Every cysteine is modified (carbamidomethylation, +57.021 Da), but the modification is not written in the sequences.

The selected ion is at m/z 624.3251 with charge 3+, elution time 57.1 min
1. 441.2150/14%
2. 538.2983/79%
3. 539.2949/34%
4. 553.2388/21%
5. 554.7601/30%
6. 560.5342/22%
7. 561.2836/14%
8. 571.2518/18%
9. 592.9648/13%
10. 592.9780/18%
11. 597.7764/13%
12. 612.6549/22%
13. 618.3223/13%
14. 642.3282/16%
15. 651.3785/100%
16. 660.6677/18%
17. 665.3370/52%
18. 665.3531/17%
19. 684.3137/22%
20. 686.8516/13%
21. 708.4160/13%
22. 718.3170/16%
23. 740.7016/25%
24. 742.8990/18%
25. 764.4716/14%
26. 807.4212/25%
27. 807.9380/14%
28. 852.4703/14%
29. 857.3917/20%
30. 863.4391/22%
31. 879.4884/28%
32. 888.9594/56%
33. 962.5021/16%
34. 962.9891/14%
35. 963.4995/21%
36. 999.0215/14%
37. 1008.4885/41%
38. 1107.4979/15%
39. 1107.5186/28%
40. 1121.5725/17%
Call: TYRPFPTEDILSYIR 0.90
Error: -4.8 ppm
Explained intensity: 34%
Bonds covered: 6 of 14
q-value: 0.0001
Protein match: Ketoisovalerate oxidoreductase subunit VorA (NEF87_002421, A0ABY6HRK0)
Position in protein: 308-322
Precursor neutral mass: 1869.953 Da
Order taken from the database: T1-F5, P6-T7, S12-R15
Fragment assignments: y_5 651.3785, y_4 538.2983, b_5 665.3370, y_7 879.4884, b_9 1107.5186, b_7 863.4391, y_6 764.4716, prec-H2O+++ 618.3223

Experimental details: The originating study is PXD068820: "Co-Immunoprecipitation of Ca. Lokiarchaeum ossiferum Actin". The sample derives from Candidatus Lokiarchaeum ossiferum. Experimental condition: material: formaldehyde-crosslinked cell lysate; treatment: anti-Lokiactin antibody pull-down; extract: immunoprecipitation, on-bead digest. Proteolytic enzyme: trypsin. Mass spectrometer: timsTOF HT.